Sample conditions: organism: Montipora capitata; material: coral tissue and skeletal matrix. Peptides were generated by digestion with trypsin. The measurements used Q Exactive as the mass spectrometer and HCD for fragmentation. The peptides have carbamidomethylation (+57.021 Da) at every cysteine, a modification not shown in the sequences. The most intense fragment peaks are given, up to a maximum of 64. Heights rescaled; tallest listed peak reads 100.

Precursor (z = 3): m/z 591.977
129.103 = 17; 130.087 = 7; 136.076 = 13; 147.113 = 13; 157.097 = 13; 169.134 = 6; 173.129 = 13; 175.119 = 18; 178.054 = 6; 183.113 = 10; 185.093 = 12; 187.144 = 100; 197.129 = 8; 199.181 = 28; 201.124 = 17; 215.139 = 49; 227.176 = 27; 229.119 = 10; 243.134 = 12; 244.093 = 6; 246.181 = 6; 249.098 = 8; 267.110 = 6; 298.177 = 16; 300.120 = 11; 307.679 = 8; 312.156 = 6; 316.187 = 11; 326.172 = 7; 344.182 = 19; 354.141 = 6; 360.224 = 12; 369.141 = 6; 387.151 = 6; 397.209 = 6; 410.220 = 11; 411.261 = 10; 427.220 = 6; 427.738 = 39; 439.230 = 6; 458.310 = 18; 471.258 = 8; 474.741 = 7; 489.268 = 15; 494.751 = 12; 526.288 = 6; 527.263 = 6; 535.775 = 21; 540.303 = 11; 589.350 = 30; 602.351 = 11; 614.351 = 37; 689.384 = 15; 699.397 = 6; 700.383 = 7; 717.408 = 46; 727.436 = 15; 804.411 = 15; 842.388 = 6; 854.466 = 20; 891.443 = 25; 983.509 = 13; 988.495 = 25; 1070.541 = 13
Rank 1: TITLEVEPSDSIENVK
Confidence: 50%
Other candidates: TITLEVEPSDSLENVK, 50%
Neutral mass: 1772.909 Da
Ion assignments (first sequence): y1-H2O 129.10, y1-NH3 130.09, y1 147.11, a2 187.14, b2-H2O 197.13, b2 215.14, y2 246.18, b3-H2O 298.18, int PSD 300.12, b3 316.19, int VEP 326.17, int TLE 344.18, y3 360.22, int PSDS 387.15, b4-H2O 411.26, y4-H2O 471.26, y4 489.27, y9++ 494.75, b5-H2O 540.30, y5 602.35, y6 689.38, y7 804.41, y8 891.44, y9 988.50